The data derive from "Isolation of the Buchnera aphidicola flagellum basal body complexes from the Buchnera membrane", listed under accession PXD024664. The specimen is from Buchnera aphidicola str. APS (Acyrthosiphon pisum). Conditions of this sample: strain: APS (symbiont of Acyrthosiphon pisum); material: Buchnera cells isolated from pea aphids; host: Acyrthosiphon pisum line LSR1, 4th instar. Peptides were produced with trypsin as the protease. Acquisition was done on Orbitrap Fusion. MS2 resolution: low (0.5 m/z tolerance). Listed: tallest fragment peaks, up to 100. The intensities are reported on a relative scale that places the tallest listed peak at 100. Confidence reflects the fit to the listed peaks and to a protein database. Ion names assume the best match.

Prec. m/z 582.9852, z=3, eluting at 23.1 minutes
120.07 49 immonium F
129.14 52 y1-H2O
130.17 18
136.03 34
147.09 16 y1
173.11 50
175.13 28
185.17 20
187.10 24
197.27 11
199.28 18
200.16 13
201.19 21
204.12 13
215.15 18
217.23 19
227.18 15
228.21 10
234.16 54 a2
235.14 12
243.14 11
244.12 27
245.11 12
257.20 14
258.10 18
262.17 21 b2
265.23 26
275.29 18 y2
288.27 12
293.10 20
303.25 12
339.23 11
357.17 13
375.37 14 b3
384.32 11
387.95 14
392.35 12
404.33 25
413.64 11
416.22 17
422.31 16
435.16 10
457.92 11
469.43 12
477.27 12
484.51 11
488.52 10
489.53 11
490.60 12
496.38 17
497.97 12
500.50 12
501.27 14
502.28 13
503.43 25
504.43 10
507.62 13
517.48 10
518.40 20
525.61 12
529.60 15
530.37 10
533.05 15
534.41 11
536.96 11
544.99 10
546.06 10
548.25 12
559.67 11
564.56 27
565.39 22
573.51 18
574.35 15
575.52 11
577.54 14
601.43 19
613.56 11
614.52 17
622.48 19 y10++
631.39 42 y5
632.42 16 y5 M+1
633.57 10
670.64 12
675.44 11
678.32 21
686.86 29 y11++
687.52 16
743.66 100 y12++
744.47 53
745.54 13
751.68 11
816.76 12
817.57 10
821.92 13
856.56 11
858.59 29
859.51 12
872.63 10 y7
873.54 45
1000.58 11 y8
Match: NFLEDKKQIENIQK
Posterior probability: 0.99
Next best: nothing close
Mods: none
Formula: C77H127N21O25
Theoretical neutral mass: 1745.9312 Da
Precursor error: +1.5 ppm
Bonds covered: 8 of 13
Source protein: Phosphoheptose isomerase (gmhA, P57338)
Residues: 19-32
Observed mass: 1745.934 Da